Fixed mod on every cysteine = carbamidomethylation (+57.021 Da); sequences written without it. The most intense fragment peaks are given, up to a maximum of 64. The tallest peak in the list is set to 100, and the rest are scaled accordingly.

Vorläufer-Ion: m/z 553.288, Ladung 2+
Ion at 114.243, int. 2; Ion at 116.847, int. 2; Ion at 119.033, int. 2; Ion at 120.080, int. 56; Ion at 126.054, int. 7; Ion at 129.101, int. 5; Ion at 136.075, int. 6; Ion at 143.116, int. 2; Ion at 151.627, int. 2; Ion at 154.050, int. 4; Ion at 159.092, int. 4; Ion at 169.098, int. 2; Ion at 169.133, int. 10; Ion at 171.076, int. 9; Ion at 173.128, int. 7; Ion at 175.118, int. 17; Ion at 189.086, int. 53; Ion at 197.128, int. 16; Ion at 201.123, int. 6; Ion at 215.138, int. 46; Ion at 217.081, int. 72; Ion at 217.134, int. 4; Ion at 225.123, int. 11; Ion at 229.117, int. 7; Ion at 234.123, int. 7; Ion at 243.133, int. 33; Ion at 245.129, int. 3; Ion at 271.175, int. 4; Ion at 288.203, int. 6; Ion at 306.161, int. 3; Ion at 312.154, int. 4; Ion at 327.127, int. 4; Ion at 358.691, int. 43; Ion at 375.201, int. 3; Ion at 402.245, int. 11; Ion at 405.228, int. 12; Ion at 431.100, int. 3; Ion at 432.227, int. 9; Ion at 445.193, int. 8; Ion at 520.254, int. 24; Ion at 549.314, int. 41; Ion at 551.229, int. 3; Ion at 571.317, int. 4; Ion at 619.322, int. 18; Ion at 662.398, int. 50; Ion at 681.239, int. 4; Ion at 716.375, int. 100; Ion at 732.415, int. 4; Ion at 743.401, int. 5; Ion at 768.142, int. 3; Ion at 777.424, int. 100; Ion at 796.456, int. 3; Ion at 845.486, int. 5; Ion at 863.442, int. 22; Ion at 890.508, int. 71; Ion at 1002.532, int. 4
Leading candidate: ELFPVDVMR
Reliability: very strong
Modified residues: none
Elemental formula: C50H80N12O14S
Calculated mass: 1104.5638 Da
Bond coverage: 7 of 8
Protein match: Isobutyryl-CoA dehydrogenase, mitochondrial (ACAD8, Q9UKU7)
Species: Homo sapiens
Order taken from the database: E1-L2
Peak identities:
Imm-F: 120.08
int PV-CO: 169.13
y_1: 175.12
int PV: 197.13
a_2: 215.14
int FP-CO: 217.13
b_2-H2O: 225.12
b_2: 243.13
int FP: 245.13
y_2: 306.16
int PVD: 312.15
y_6^2: 358.69
y_3: 405.23
y_7^2: 432.23
y_4: 520.25
y_5: 619.32
y_6: 716.38
y_7: 863.44

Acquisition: Source organism: Homo sapiens. Sample details: material: retinal pigment epithelium, organelle-enriched fraction; clinical group: no AMD (Minnesota Grading System stage 1). Protease for the digest: trypsin. Instrument for these spectra: Orbitrap Fusion Lumos.